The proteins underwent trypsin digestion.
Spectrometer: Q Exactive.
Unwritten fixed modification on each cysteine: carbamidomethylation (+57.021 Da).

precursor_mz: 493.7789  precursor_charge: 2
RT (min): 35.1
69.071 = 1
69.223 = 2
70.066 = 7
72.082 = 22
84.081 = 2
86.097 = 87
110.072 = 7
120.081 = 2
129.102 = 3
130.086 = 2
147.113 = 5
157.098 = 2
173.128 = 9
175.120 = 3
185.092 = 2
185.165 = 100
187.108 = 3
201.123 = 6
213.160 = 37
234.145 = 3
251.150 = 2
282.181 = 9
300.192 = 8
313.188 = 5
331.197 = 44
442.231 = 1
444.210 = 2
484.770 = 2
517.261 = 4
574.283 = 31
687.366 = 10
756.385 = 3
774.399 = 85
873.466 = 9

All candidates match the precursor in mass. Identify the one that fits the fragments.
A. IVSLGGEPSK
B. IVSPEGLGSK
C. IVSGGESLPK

It is A, IVSLGGEPSK. Per candidate, the matched b and y ions number 10 for A, 7 for B and 6 for C.

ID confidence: firm, 99%
Assigned peaks: 70.066 is immonium P, 72.082 is immonium V, 84.081 is immonium K-NH3, 86.097 is immonium L/I, 129.102 is y1-H2O, 130.086 is y1-NH3, 147.113 is y1, 157.098 is internal PS-CO, 173.128 is internal SL-CO, 185.092 is internal PS, 185.165 is a2, 187.108 is internal VS, 201.123 is internal SL, 213.160 is b2, 234.145 is y2, 282.181 is b3-H2O, 300.192 is b3, 313.188 is y3-H2O, 331.197 is y3, 442.231 is y4-H2O, 484.770 is prec-H2O(2+), 517.261 is y5, 574.283 is y6, 687.366 is y7, 756.385 is y8-H2O, 774.399 is y8, 873.466 is y9